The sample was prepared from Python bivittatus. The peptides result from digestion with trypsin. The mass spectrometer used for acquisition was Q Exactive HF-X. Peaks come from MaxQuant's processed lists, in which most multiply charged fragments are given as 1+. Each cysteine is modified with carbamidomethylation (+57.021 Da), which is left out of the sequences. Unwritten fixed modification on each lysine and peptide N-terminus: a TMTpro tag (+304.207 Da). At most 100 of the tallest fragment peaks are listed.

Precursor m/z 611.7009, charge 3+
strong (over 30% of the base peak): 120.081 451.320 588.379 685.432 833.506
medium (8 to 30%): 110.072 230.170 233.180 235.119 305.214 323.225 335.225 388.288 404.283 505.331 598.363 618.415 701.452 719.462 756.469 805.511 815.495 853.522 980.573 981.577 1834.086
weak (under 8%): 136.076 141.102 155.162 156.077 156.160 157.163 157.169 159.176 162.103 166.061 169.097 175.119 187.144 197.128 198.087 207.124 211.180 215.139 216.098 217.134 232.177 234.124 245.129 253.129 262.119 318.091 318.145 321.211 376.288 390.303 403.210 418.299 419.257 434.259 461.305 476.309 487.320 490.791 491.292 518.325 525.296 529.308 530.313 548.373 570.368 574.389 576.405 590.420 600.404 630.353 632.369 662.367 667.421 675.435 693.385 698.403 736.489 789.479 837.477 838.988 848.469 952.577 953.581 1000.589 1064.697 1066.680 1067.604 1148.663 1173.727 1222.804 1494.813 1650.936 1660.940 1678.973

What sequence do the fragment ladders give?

With m/z 611.7009 and charge 3+, the precursor has a neutral mass of 1832.081 Da.

In the y series, reading runs from the C-terminus and begins at water plus a proton (19.018):
y1 451.320: +432.302 = K(+304.21)
y2 588.379: +137.059 = H
y3 685.432: +97.053 = P
y4 756.469: +71.037 = A
y5 853.522: +97.053 = P
y6 1000.589: +147.067 = F
From: last y ion; to: whole peptide (MH+); difference: 832.50 = a gap of unknown composition

b-ion ladder, read starting at the N-terminus, from a single proton (1.007):
b1 404.283: +403.276 = V with the terminal +304.21
b2 505.331: +101.048 = T
b3 618.415: +113.084 = L/I
b4 719.462: +101.047 = T
b5 833.506: +114.044 = N
b6 980.573: +147.067 = F
b8 1148.663: +168.090 = a gap that may be A + P (this step gives no order)
Step from the final b ion to the whole peptide (MH+ - H2O): 666.41 = a gap of unknown composition

The assignment is VTITNFPAPHK, and calculation gives its mass as 1832.081 Da. Telling L from I takes more than these masses.

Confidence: almost certain, 99%
Peak identities:
H immonium: 110.072
F immonium: 120.081
int. PA-28: 141.102
int. PA: 169.097
int. TI-28: 187.144
int. TI-18: 197.128
int. TN-18: 198.087
int. PH-28: 207.124
int. TI: 215.139
int. TN: 216.098
int. FP-28: 217.134
int. NF-28: 234.124
int. PH: 235.119
int. FP: 245.129
int. NF: 262.119
intact tag: 305.214
a1: 376.288
int. PAPH: 403.210
b1: 404.283
y1: 451.320
b2-18: 487.320
b2: 505.331
y2-18: 570.368
y2: 588.379
a3: 590.420
b3-18: 600.404
b3: 618.415
y3-18: 667.421
y3: 685.432
b4-18: 701.452
b4: 719.462
y4: 756.469
a5: 805.511
b5-18: 815.495
b5: 833.506
y5: 853.522
a6: 952.577
b6: 980.573
y6: 1000.589
b8: 1148.663